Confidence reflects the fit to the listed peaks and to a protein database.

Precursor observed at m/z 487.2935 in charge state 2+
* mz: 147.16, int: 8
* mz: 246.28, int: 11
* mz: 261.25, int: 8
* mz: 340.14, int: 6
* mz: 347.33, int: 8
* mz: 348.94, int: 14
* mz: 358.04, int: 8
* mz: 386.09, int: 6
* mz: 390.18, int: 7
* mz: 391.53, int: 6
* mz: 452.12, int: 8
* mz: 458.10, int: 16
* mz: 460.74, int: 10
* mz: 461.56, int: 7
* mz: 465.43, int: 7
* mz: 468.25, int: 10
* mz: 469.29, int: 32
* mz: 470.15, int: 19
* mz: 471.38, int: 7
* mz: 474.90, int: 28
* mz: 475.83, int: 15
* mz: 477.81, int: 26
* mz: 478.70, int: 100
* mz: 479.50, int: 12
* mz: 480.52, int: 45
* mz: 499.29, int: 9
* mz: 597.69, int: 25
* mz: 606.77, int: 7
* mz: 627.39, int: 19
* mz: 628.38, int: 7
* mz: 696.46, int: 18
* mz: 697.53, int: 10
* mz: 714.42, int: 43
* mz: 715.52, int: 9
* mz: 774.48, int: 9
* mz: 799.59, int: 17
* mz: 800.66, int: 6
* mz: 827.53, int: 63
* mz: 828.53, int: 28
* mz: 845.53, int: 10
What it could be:
- RQTLQSIK, high, 98%
Mods: none | Elemental formula: C41H76N14O13 | Calculated monoisotopic mass: 972.5716 Da | Mass error: +0.8 ppm | Intensity explained: 48% | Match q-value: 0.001 | Observed mass: 972.572 Da | Order taken from the database: R1-L4
What each peak is:
* 147.16 = y1+
* 347.33 = y3+
* 478.70 = prec-H2O++
* 499.29 = b4+
* 627.39 = b5+
* 628.38 = b5+ M+1
* 696.46 = b6-H2O+
* 697.53 = b6-H2O+ M+1
* 714.42 = b6+
* 715.52 = b6+ M+1
* 799.59 = y7-H2O+ or a7+
* 827.53 = b7+
* 828.53 = b7+ M+1

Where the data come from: The study covers Bathymodiolus thermophilus and Bathymodiolus azoricus. Experimental condition: material: gill tissue. Digest: trypsin. The fragment scans are low resolution (about ±0.5 m/z).